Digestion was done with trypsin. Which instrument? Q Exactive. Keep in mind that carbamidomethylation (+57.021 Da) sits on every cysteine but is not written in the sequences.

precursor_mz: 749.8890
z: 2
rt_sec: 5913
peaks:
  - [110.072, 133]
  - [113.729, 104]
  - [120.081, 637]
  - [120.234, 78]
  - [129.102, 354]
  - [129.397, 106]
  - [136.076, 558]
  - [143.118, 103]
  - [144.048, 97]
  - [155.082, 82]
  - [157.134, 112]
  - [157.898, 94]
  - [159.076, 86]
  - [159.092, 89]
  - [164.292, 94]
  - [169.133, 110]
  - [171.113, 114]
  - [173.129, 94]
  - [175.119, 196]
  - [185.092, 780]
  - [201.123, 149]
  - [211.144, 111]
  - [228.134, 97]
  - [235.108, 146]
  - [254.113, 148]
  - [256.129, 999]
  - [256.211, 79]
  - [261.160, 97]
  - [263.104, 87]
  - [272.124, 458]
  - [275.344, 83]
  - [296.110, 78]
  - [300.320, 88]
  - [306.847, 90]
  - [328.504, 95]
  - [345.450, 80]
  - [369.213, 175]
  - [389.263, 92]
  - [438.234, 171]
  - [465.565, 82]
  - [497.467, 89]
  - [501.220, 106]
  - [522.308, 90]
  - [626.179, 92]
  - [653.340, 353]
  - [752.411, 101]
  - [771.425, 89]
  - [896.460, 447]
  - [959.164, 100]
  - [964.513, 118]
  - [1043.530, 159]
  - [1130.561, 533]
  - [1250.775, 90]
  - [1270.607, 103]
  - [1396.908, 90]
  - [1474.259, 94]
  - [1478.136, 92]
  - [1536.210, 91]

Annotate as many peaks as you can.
{"y1": 175.119, "y5": 653.340, "y6": 752.411, "y8": 896.460, "y9": 1043.530, "y10": 1130.561, "b2": 185.092, "b3": 256.129, "b4": 369.213, "b5-H2O": 438.234, "a3": 228.134, "internal LS-CO": 173.129, "internal LS": 201.123, "internal SF": 235.108, "F immonium": 120.081, "Y immonium": 136.076}

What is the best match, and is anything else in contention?
(ac)-AAALSFGSVPAFYR
Probability correct: 99%
Runners-up: n/a

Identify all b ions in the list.
b2, b3 and b4.

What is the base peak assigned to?
That's b3 at m/z 256.129, in other words the first 3 residues (AAA), charge 1+.